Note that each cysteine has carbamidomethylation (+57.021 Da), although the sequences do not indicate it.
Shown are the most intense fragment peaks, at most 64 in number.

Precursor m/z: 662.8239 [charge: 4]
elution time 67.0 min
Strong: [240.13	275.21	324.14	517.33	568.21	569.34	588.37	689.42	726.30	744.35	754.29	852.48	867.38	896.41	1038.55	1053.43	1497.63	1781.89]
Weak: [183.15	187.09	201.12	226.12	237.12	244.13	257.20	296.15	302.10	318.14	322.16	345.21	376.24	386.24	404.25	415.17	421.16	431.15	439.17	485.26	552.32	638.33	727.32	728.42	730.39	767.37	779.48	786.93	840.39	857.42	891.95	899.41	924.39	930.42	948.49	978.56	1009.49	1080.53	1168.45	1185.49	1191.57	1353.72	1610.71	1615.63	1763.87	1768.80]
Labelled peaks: y2 275.21, y3 404.25, y4 517.33, y5 588.37, y6 689.42, y6^2 345.21, y7 852.48, y8 1038.55, y15 1781.89, b2 324.14, b3 439.17, b4 568.21, b5 754.29, b6 867.38, b7 924.39, b8 1053.43, b9 1168.45, b12 1497.63, b13 1610.71, y2-H2O 257.20, y3-H2O 386.24, y15-H2O 1763.87, b3-H2O 421.16, a2 296.15, a5 726.30, int(SL) 201.12, int(DK) 244.13, int(GED) 302.10, int(WDE) 431.15
What it could be:
- HWDEWLGEDKNSLWYTALEKK (confidence 0.99)
Mods: none
Chemical formula: C123H174N30O36
Precursor mass error: -1.6 ppm
Bond coverage: 16 of 20
Precursor neutral mass: 2647.266 Da
Stretches of unproven order: H1-W2, K10-S12
Further peaks fit a co-eluting peptide: KVNVQPIQAIEEVNMFK, 3+, precursor 663.03. Ions: b5 569.34, y5 638.33, y6 767.37, b7 779.48, y7 896.41, y9 1080.53

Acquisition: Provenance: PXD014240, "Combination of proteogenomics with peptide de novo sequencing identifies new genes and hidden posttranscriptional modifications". Derived from Sordaria macrospora. The sample: strain: R19027 (wild type); genotype: wild type; genome: PRJNA391581; material: mycelium; time: 7 days; medium: BMM liquid medium; method: trypsin digestion, pH 8. Peptides were generated by digestion with trypsin.